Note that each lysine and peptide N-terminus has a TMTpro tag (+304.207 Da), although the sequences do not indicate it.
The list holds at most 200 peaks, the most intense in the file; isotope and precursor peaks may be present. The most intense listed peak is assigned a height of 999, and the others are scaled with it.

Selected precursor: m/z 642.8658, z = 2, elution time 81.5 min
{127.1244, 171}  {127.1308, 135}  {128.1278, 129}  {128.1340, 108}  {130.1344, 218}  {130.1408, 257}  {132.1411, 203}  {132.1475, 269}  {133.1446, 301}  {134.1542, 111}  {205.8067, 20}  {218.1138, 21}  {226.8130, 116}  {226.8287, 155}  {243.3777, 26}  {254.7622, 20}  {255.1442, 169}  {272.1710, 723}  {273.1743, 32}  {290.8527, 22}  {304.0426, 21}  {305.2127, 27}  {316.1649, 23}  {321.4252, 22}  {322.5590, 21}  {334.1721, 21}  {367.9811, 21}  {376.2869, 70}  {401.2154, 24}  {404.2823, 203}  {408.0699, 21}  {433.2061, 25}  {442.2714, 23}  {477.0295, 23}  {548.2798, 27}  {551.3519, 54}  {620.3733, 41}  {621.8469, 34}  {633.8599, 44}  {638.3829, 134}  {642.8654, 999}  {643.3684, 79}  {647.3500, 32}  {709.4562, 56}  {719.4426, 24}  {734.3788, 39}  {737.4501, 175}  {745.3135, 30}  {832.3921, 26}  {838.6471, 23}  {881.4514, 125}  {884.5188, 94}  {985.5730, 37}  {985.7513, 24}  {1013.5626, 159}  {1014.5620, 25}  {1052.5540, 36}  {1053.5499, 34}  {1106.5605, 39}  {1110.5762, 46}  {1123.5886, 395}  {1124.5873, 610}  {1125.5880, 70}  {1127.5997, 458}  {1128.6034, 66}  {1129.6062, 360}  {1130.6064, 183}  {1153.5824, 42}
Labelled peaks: 272.1710 = y2+, 401.2154 = y3+, 548.2798 = y4+, 647.3500 = y5+, 734.3788 = y6+, 881.4514 = y7+, 404.2823 = b1+, 551.3519 = b2+, 638.3829 = b3+, 737.4501 = b4+, 884.5188 = b5+, 1013.5626 = b6+, 255.1442 = y2-NH3+, 620.3733 = b3-H2O+, 719.4426 = b4-H2O+, 376.2869 = a1+, 709.4562 = a4+, 985.5730 = a6+, 633.8599 = precursor-H2O++, 642.8654 = precursor++, 305.2127 = tag ion, 127.1244 = tag reporter, 127.1308 = tag reporter, 128.1278 = tag reporter, 128.1340 = tag reporter, 130.1344 = tag reporter, 130.1408 = tag reporter, 132.1411 = tag reporter, 132.1475 = tag reporter, 133.1446 = tag reporter, 134.1542 = tag reporter, 273.1743 = y2+ 13C, 643.3684 = precursor++ 13C, 1014.5620 = b6+ 13C
Candidate: VFSVFEPR [almost certain]
Mods: only the fixed ones
Formula: C55[13C]7H94N12[15N]2O15
Error: -2.2 ppm
From protein: Mpl protein (mpl, Q6MLQ5)
Precursor neutral mass: 1283.717 Da

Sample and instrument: Species: Bdellovibrio bacteriovorus HD100. Digestion of the proteins employed trypsin. Run on Orbitrap Fusion Lumos.